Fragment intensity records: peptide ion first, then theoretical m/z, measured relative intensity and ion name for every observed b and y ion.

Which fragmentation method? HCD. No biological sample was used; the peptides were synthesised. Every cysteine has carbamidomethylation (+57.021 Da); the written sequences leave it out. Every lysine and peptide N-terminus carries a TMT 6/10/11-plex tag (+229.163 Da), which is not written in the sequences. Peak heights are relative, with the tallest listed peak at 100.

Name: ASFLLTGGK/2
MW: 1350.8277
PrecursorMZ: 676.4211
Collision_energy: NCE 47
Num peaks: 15
301.207 68 b1+
376.276 17 y1+
388.239 100 b2+
433.297 14 y2+
490.319 32 y3+
535.308 85 b3+
591.366 30 y4+
648.392 45 b4+
704.450 13 y5+
761.476 12 b5+
817.534 5 y6+
862.524 2 b6+
919.545 1 b7+
964.603 1 y7+
1051.635 2 y8+

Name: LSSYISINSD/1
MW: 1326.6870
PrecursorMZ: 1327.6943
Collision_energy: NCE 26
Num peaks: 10
343.254 10 b1+
430.286 9 b2+
517.318 14 b3+
680.382 47 b4+
793.466 100 b5+
880.498 61 b6+
985.447 2 y9+
993.582 65 b7+
1107.625 49 b8+
1194.657 34 b9+

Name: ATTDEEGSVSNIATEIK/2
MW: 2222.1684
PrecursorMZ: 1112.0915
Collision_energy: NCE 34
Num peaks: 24
301.207 38 b1+
376.276 100 y1+
402.255 15 b2+
489.360 51 y2+
503.303 15 b3+
618.330 91 b4+
719.450 44 y4+
747.372 50 b5+
790.487 62 y5+
876.415 48 b6+
903.571 12 y6+
933.436 18 b7+
1017.614 17 y7+
1020.468 25 b8+
1104.646 49 y8+
1119.537 34 b9+
1203.715 22 y9+
1290.747 14 y10+
1320.612 24 b11+
1347.768 30 y11+
1433.696 31 b12+
1504.733 25 b13+
1605.853 28 y13+
1734.823 17 b15+